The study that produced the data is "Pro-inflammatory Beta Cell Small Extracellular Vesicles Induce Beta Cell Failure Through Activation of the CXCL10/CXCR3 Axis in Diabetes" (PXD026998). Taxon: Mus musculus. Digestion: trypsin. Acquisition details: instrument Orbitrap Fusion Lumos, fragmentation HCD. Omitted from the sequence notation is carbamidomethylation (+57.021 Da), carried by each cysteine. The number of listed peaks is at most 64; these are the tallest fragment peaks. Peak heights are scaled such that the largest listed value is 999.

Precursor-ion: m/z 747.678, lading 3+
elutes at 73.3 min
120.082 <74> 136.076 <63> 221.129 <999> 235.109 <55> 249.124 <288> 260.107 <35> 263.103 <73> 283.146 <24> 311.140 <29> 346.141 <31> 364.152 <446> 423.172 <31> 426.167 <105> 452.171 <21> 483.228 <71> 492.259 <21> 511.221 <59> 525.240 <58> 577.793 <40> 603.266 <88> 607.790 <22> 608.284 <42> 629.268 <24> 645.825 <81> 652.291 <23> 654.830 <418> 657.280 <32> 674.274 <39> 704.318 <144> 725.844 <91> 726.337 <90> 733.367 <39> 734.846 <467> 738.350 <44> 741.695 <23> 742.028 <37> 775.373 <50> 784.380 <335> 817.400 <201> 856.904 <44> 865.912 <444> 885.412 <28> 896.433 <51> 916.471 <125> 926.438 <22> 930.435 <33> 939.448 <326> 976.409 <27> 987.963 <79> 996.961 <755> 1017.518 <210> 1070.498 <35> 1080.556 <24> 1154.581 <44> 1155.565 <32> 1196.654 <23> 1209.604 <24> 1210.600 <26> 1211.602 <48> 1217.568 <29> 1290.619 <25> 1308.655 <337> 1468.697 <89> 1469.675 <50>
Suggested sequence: TFDFYVCPGHTVLTGCGGPR (confidence 75%) / none of these (confidence 25%)
Peak labels: y6 (603.266); y7 (704.318); y8 (817.400); y9 (916.471); y10 (1017.518); y11 (1154.581); y11(2+) (577.793); y12 (1211.602); y13 (1308.655); y13(2+) (654.830); y14 (1468.697); y14(2+) (734.846); y15(2+) (784.380); y16(2+) (865.912); y17(2+) (939.448); y18(2+) (996.961); y19(2+) (1070.498); b2 (249.124); b3 (364.152); b4 (511.221); y13-18(2+) (645.825); y14-18(2+) (725.844); y14-17(2+) (726.337); y15-18(2+) (775.373); y16-18(2+) (856.904); y17-18(2+) (930.435); y18-18(2+) (987.963); b3-18 (346.141); a2 (221.129); a4 (483.228); internal-FD-28 (235.109); internal-VC (260.107); internal-FD (263.103); internal-FY-28 (283.146); internal-FY (311.140); internal-YVC (423.172); internal-DFY (426.167); internal-CPGH (452.171); internal-PGHTV (492.259); internal-DFYV (525.240); immonium F (120.082); immonium Y (136.076)